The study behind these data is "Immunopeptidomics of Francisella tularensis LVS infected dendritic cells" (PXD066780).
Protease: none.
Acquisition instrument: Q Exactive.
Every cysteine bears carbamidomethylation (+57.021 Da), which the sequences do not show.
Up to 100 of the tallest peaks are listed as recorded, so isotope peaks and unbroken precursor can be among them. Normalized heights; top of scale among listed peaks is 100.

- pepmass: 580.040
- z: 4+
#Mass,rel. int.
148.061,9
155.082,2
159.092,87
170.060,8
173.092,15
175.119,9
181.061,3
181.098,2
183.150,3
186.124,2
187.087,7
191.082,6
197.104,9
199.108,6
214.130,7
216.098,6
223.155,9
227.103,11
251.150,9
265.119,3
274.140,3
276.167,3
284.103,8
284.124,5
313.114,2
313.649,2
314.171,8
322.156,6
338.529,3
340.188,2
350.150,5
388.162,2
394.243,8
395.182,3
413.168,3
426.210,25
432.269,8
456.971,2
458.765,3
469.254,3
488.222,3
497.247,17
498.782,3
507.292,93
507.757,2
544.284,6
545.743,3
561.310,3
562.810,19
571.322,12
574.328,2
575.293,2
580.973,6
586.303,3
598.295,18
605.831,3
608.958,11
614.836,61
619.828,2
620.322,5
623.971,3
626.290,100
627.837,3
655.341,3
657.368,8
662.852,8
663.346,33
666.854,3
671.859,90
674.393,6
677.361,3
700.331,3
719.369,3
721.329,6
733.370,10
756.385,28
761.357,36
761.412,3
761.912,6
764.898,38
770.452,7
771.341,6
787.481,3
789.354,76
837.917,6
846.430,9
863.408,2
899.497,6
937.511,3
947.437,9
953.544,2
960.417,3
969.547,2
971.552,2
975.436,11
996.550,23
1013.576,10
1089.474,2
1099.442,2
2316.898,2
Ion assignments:
175.119 y1 +R
276.167 y2 +T
432.269 y3 +R
561.310 y4 +E
674.393 y5 +L
787.481 y6 +I
394.243 y6++
458.765 y7++ +E
1013.576 y8 +P
507.292 y8++
338.529 y8+++
571.322 y9++ +Q
614.836 y10++ +S
671.859 y11++ +N
764.898 y12++ +W
846.430 y13++ +Y
214.130 b2 +GR
426.210 b4 +PD
497.247 b5 +A
626.290 b6 +E
313.649 b6++
789.354 b7 +Y
395.182 b7++
975.436 b8 +W
488.222 b8++
1089.474 b9 +N
544.284 y4-NH3
657.368 y5-NH3
770.452 y6-NH3
899.497 y7-NH3
996.550 y8-NH3
498.782 y8-NH3++
562.810 y9-NH3++
605.831 y10-H2O++
662.852 y11-H2O++
663.346 y11-NH3++
756.385 y12-NH3++
837.917 y13-NH3++
197.104 b2-NH3
771.341 b7-H2O
469.254 a5
598.295 a6
761.357 a7
947.437 a8
199.108 internal-PE-CO
216.098 internal-SQ
227.103 internal-PE
284.124 internal-PDA
322.156 internal-YW-CO
340.188 internal-PEI
350.150 internal-YW
388.162 internal-WNS
413.168 internal-PDAE
159.092 imm. W
First choice: GRPDAEYWNSQPEILERTR
Confidence in the match: confident
Could also be: nothing close
PTMs: none
Molecular formula: C100H153N31O33
Monoisotopic mass: 2316.1247 Da
Share of listed intensity explained: 83%
Backbone bonds with an ion: 16 of 18
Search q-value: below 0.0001